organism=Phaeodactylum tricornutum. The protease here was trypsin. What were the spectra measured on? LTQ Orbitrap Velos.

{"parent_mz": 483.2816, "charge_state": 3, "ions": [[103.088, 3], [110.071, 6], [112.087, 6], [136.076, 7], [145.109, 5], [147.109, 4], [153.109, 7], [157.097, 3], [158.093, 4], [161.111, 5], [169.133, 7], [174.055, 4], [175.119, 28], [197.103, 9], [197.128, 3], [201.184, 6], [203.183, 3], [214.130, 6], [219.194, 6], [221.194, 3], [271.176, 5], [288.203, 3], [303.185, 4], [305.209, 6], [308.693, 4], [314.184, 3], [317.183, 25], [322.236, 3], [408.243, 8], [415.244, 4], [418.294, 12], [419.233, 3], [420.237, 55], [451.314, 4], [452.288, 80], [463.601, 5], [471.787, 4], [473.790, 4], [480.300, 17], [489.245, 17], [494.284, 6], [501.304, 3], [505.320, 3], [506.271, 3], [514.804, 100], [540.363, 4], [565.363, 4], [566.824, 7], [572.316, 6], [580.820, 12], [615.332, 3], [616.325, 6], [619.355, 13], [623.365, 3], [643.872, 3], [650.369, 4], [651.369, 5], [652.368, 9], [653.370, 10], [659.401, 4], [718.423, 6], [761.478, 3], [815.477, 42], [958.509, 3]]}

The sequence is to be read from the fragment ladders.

The precursor ion at m/z 483.2816 carries charge 3+, so its neutral mass is 1446.823 Da.

y series (read from the C-terminus; start 19.018, water plus a proton):
y1 175.119: +156.101 = R
y2 288.203: +113.084 = L/I
y 506.271: +218.068 = a gap that may be A + M(+15.99), or M + S (this step gives no order)
y 619.355: +113.084 = L/I
y 718.423: +99.068 = V
y 815.477: +97.054 = P
From the final y ion to the full peptide (MH+): 632.35 = unidentified residues

Reading, N- to C-terminus: <gap 632.35>PVL<gap 218.068>LR (unresolved stretches are given as masses). L is written for L/I.

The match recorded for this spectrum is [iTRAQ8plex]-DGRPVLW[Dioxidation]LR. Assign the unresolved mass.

632.35: [iTRAQ8plex]-DGR, 632.355 by calculation
218.068: W[Dioxidation], 218.069 by calculation
Its calculated mass is 1446.825 Da, and the precursor gives 1446.823.

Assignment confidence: 0.90
Fragment matches: y1 175.12, y2 288.20, y3 506.27, y4 619.36, y5 718.42, y6 815.48, y6^2 408.24, y8^2 514.80, b1 420.24, b3^2 317.18, b5^2 415.24, b6^2 471.79, b7^2 580.82, y1-NH3 158.09, y2-NH3 271.18, y3-NH3 489.25, PV-CO internal 169.13, PV internal 197.13, GR internal 214.13, imm. R-NH3 112.09